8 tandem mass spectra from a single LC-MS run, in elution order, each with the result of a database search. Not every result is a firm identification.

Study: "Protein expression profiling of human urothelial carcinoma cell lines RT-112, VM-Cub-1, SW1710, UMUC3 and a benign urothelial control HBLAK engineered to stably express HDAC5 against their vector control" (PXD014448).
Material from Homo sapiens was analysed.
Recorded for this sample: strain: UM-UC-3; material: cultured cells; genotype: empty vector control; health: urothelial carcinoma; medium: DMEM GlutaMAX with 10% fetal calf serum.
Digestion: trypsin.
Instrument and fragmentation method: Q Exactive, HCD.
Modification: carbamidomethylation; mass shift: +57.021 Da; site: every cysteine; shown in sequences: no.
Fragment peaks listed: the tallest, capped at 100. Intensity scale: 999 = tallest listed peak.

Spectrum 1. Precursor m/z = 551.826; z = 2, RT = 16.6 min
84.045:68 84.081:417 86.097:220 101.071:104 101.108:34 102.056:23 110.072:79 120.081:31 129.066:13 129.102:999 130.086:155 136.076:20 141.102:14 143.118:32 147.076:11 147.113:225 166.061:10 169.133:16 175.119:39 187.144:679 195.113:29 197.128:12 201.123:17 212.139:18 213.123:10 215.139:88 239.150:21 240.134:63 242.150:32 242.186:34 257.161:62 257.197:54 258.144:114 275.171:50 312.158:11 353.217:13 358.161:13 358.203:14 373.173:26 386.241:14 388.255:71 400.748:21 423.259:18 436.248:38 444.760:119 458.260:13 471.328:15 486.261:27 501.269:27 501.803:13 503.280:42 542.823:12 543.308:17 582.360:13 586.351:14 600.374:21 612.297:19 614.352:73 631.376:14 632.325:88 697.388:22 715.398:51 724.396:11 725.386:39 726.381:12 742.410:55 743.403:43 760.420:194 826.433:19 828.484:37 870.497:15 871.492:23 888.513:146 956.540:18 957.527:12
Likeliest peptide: TLKKEDIQK (confidence 99%)
Identified fragments:
imm(E-H2O): 84.045
imm(K-NH3): 84.081
imm(L/I): 86.097
imm(Q): 101.071
imm(K): 101.108
imm(E): 102.056
y1-H2O: 129.102
y1-NH3: 130.086
y1: 147.113
a2: 187.144
b2-H2O: 197.128
b2: 215.139
internal IQ: 242.150
internal LK: 242.186
y2-H2O: 257.161
internal KK: 257.197
y2-NH3: 258.144
y2: 275.171
internal EDI: 358.161
b6 2+: 358.203
internal KED: 373.173
internal KKE: 386.241
y3: 388.255
y7-NH3 2+: 436.248
y7 2+: 444.760
b4: 471.328
internal KKED: 501.269
y4: 503.280
p-H2O 2+: 542.823
p-NH3 2+: 543.308
b5-H2O: 582.360
b5: 600.374
y5: 632.325
b6-H2O: 697.388
b6: 715.398
y6-H2O: 742.410
y6: 760.420
b7: 828.484
y7-H2O: 870.497
y7-NH3: 871.492
y7: 888.513
b8: 956.540

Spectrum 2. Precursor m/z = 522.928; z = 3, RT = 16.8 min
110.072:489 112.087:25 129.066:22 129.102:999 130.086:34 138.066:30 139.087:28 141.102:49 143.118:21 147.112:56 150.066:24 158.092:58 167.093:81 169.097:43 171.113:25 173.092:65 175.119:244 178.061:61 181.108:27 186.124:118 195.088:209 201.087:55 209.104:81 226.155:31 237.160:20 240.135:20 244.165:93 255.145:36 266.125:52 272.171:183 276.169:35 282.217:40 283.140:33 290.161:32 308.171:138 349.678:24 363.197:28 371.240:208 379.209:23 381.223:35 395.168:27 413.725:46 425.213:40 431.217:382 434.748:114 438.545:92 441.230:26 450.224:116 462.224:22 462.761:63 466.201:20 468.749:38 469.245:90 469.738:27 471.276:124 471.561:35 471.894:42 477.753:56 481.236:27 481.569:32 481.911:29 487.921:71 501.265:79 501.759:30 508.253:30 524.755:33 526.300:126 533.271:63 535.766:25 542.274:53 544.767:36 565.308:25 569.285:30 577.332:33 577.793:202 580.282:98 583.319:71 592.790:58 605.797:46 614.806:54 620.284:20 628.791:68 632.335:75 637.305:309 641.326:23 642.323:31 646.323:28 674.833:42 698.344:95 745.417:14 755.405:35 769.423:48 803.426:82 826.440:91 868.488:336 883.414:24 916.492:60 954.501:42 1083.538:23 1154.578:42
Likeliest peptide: SQHIKSCIEAHEK (confidence 75%)
Identified fragments:
imm(H): 110.072
y1-NH3: 130.086
y1: 147.112
b8-H2O 2+: 468.749
b8 2+: 477.753
b9-H2O 2+: 533.271
b9 2+: 542.274
b10-NH3 2+: 569.285
b10 2+: 577.793
b11 2+: 646.323
b8: 954.501
b9: 1083.538
b10: 1154.578

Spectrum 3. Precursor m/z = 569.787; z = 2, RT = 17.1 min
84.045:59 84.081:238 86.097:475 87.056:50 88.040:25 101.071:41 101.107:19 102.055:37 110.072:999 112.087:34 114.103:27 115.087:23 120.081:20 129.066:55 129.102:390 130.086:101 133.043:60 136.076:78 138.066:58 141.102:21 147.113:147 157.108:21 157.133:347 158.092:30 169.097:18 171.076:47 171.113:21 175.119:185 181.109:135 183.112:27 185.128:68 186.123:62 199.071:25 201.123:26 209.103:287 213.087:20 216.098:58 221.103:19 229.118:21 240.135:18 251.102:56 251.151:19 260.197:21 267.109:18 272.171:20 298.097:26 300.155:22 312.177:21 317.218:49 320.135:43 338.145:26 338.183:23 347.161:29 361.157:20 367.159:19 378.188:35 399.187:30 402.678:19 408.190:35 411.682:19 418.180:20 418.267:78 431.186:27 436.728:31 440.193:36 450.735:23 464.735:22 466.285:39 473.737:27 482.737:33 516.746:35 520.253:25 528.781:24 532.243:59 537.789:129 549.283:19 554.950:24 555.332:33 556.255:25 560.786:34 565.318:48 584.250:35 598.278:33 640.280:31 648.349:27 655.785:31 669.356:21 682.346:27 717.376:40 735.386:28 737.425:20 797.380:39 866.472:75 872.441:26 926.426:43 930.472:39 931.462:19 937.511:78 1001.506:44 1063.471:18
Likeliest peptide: HAEM(+15.99)VHTGLK (confidence 99%)
Identified fragments:
imm(E-H2O): 84.045
imm(K-NH3): 84.081
imm(L/I): 86.097
imm(K): 101.107
imm(E): 102.055
imm(H): 110.072
y1-H2O: 129.102
y1-NH3: 130.086
y1: 147.113
internal GL: 171.113
a2: 181.109
b2: 209.103
y2: 260.197
y3: 317.218
b3-H2O: 320.135
b3: 338.145
internal VHT: 338.183
b6 2+: 361.157
b7-H2O 2+: 402.678
b7 2+: 411.682
y4: 418.267
b8-H2O 2+: 431.186
b8 2+: 440.193
b5-CH4SO: 520.253
p-CH4SO 2+: 537.789
a5: 556.255
p-H2O 2+: 560.786
b5: 584.250
y8-CH4SO: 866.472
y8: 930.472
y9-CH4SO: 937.511
y9: 1001.506

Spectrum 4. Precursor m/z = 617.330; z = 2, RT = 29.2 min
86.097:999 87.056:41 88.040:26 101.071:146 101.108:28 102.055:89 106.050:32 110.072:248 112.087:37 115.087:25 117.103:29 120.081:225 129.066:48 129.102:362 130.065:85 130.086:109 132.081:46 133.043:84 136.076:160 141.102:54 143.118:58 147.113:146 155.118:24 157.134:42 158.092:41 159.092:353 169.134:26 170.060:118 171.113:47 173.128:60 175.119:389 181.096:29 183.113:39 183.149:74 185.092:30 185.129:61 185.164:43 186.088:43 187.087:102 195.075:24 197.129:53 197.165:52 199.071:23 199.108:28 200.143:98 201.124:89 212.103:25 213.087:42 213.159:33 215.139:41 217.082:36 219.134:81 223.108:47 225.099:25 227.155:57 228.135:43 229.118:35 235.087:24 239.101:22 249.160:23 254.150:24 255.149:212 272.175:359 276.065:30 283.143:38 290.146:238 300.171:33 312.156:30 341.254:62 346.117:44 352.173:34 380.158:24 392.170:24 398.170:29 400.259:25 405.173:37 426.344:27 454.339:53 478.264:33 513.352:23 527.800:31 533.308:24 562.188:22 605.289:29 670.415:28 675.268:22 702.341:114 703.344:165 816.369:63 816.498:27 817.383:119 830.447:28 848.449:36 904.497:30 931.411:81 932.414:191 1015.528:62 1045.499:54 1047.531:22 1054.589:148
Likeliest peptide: KIVITDCGQLS (confidence 99%)
Identified fragments:
imm(L/I): 86.097
y1-H2O: 88.040
imm(Q): 101.071
a1: 101.108
y1: 106.050
imm(C(cam)): 133.043
y2-H2O: 201.124
y2: 219.134
b3: 341.254
a4: 426.344
b4: 454.339
b6: 670.415
b7: 830.447
b9: 1015.528
Probable co-eluting peptide: WIDNPTVDDR/2 at m/z 615.79, with y1 175.119, y2 290.146, b2 300.171, y3 405.173, y5 605.289, y6 702.341, y8 931.411

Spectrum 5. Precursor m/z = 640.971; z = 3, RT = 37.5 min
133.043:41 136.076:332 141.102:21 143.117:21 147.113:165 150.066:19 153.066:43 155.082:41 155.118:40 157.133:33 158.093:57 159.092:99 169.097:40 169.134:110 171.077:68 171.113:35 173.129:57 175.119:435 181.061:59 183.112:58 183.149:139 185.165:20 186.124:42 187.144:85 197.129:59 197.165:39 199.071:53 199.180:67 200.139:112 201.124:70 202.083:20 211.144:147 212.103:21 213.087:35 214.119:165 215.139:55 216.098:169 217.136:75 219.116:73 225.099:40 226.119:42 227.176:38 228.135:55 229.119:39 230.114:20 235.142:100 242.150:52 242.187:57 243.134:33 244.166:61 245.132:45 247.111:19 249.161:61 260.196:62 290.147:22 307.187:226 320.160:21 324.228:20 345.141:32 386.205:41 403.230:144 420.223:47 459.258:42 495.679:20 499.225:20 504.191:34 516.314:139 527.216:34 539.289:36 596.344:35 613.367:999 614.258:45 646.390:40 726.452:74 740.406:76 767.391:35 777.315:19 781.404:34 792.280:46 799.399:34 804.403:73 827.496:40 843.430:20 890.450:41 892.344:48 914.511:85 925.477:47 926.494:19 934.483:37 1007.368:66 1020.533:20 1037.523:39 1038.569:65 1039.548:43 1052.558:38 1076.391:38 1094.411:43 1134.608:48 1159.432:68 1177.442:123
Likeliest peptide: SQSSHSYDDSTLPLIDR (confidence 99%)
Identified fragments:
imm(Y): 136.076
y1-NH3: 158.093
y1: 175.119
internal LP-CO: 183.149
internal TL-CO: 187.144
internal TL-H2O: 197.129
b2-NH3: 199.071
internal LI-CO: 199.180
internal ID-CO: 201.124
internal LP: 211.144
internal TL: 215.139
b2: 216.098
internal SH: 225.099
internal LI: 227.176
internal ID: 229.119
y2: 290.147
y5 2+: 307.187
internal LPL: 324.228
y3-NH3: 386.205
y3: 403.230
b9-NH3 2+: 495.679
a5: 499.225
b9 2+: 504.191
y4: 516.314
b5: 527.216
y5-NH3: 596.344
y5: 613.367
b6: 614.258
y6: 726.452
b7: 777.315
y7: 827.496
b8: 892.344
b9: 1007.368
b10-H2O: 1076.391
b10: 1094.411
b11-H2O: 1177.442

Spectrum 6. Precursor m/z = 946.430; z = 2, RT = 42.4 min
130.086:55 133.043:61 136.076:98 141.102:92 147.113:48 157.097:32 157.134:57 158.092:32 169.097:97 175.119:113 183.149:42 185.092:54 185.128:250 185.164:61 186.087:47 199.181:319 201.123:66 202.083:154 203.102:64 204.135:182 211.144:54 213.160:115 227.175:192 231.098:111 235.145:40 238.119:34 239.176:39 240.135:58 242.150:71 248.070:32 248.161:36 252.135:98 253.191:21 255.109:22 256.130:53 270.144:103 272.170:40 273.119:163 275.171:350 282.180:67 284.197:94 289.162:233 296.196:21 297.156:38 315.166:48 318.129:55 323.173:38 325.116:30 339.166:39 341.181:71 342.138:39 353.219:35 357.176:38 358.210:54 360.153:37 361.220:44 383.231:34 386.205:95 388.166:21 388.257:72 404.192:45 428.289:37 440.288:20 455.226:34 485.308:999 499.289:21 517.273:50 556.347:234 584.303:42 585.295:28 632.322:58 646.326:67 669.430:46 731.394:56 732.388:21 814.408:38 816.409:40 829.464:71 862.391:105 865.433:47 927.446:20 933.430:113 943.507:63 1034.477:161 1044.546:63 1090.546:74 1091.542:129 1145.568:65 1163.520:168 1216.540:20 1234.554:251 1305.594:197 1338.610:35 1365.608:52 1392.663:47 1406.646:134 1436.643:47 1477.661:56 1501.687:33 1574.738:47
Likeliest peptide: TESPATAAETASEELDNR (confidence 99%)
Identified fragments:
y1-NH3: 158.092
y1: 175.119
a2: 203.102
b2: 231.098
internal SPA-H2O: 238.119
internal PAT-H2O: 252.135
internal SPA: 256.130
internal PAT: 270.144
y2: 289.162
internal ATAA: 315.166
b3: 318.129
internal PATA: 341.181
internal SPAT: 357.176
y3: 404.192
y4: 517.273
y7: 862.391
y8: 933.430
y9: 1034.477
y10: 1163.520
y11-H2O: 1216.540
y11: 1234.554
y12: 1305.594
y13: 1406.646
y15: 1574.738

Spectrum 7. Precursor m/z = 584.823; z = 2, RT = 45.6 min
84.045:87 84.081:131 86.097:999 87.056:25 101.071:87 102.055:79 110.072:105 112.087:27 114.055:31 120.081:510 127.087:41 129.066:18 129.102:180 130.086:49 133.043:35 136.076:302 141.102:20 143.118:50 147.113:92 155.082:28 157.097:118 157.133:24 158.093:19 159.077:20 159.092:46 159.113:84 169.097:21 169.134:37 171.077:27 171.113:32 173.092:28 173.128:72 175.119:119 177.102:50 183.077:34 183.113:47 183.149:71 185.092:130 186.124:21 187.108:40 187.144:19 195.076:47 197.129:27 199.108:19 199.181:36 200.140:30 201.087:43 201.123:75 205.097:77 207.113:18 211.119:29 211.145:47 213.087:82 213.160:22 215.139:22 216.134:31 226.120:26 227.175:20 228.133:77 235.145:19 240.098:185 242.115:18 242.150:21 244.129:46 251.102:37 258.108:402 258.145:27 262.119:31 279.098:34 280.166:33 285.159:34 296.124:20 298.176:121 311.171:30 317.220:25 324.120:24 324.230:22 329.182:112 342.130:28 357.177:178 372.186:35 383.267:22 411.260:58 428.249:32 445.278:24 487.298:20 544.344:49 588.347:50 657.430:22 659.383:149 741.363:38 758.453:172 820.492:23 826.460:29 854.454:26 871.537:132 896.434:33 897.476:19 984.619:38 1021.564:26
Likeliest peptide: FGGSYIVQGLK (confidence 99%)
Identified fragments:
imm(Q-NH3): 84.045
imm(K-NH3): 84.081
imm(L/I): 86.097
imm(Q): 101.071
imm(F): 120.081
y1-H2O: 129.102
y1-NH3: 130.086
imm(Y): 136.076
y1: 147.113
a2: 177.102
b2: 205.097
b3: 262.119
y3: 317.220
y4-NH3: 428.249
y4: 445.278
y5: 544.344
y6: 657.430
y7: 820.492
y10: 1021.564

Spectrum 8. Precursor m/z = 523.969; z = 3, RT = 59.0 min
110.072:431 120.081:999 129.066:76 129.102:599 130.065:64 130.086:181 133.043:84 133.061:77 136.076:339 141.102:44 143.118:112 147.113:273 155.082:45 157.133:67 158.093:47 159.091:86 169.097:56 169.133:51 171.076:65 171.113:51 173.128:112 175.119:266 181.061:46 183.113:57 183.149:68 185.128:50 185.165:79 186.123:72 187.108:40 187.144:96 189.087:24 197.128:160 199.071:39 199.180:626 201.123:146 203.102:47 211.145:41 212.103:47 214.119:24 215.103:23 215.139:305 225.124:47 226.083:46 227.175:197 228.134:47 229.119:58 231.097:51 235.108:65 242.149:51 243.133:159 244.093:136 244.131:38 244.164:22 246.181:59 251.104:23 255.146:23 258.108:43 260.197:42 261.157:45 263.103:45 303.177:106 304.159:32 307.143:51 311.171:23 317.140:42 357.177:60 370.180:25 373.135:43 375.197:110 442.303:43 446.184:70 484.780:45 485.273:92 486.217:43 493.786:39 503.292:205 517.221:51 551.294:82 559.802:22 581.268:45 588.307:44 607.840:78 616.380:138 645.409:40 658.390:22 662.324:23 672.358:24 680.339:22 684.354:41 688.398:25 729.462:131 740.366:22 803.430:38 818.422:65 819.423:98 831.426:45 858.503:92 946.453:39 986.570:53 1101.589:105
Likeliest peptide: ILELDQELIKAER (confidence 99%)
Identified fragments:
y1-NH3: 158.093
y1: 175.119
a2: 199.180
b2: 227.175
y2: 304.159
internal LDQ: 357.177
internal DQE: 373.135
y3: 375.197
y8-H2O 2+: 484.780
internal ELDQ: 486.217
y8 2+: 493.786
y4: 503.292
y9 2+: 551.294
y10 2+: 607.840
y5: 616.380
y11 2+: 672.358
y6: 729.462
y7: 858.503
y8: 986.570
y9: 1101.589